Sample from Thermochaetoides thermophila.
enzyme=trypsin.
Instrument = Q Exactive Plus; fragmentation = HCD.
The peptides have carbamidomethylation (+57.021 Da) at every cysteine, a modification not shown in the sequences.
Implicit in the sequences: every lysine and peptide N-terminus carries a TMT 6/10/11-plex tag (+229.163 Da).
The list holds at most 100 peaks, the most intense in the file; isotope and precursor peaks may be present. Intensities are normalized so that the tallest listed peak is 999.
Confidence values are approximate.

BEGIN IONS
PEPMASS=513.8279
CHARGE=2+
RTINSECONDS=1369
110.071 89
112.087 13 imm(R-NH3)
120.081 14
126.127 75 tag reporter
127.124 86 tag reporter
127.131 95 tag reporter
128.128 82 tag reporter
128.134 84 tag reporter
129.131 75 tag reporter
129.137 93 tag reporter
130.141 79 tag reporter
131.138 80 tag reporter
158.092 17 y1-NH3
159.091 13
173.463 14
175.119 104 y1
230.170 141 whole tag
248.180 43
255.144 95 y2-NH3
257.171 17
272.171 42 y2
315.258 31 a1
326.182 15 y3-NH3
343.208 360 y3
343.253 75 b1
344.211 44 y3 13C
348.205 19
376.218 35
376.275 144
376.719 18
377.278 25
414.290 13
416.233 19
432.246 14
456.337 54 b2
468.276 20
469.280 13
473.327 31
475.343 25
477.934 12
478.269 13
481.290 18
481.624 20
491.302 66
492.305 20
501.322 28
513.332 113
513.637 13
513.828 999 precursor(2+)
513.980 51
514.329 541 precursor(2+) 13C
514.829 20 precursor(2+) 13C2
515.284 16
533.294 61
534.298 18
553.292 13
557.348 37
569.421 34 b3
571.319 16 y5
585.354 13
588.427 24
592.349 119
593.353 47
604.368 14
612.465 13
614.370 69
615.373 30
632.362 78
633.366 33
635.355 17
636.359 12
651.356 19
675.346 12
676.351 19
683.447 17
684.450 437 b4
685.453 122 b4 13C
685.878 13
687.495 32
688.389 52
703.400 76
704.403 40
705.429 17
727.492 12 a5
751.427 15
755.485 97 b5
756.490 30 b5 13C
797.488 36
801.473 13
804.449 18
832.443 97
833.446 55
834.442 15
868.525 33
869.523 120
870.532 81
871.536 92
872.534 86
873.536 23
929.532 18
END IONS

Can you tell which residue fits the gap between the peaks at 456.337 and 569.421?
The match is leucine or isoleucine (L/I): gap 113.084, residue mass 113.084.

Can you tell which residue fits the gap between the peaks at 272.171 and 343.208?
The spacing comes out at 71.037. That corresponds to alanine (A), residue mass 71.037.

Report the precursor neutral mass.
The m/z less the proton mass (1.00728), all multiplied by 2, is 1025.641 Da.

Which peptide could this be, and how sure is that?
LLLDAPR
Reliability: very strong, 99%
Not ruled out: none found
Further peaks fit a co-eluting peptide: VGLDHVVLVK (3+, m/z 513.00): y1 376.275, y2 475.343, y3 588.427, b4 614.370, y4 687.495, b5 751.427